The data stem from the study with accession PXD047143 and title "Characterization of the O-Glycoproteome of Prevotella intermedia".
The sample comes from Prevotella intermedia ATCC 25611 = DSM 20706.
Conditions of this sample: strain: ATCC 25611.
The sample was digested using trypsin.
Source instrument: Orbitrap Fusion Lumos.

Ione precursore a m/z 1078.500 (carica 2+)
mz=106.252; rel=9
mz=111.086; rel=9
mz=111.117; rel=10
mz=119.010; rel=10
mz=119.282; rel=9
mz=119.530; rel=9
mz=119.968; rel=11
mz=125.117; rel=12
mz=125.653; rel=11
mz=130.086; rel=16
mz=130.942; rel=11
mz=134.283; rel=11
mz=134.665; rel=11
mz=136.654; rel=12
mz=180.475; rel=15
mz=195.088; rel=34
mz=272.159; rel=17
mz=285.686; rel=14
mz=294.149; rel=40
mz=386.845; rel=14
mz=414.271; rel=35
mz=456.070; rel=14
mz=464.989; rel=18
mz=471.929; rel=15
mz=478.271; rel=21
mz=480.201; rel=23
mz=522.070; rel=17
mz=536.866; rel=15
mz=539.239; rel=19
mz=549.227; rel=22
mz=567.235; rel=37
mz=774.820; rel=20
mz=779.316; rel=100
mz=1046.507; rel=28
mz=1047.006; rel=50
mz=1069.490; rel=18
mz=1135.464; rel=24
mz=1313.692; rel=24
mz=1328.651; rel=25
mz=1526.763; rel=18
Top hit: HGPMGSPDPMQTNQSIAIM[+15.9949]K
Confidence: 90%
Modified residues: oxidation on M19; Elemental formula: C89H146N26O30S3; Calculated monoisotopic mass: 2154.9860 Da; Matched intensity: 64%; Bond coverage: 7 of 19; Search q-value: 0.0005; Cleavage: one end was not made by the enzyme
Peak identities: y1-NH3+ (130.086), b2+ (195.088), int(SIA) (272.159), y2+ (294.149), y4-CH4SO+ (414.271), y4+ (478.271), b5+ (480.201), a6+ (539.239), b6-H2O+ (549.227), b6+ (567.235), b15-NH3++ (774.820), b8+ (779.316), precursor-CH4SO++ (1046.507), precursor-CH4SO++ M+1 (1047.006), precursor-H2O++ (1069.490), b11+ (1135.464), y12-CH4SO+ (1313.692)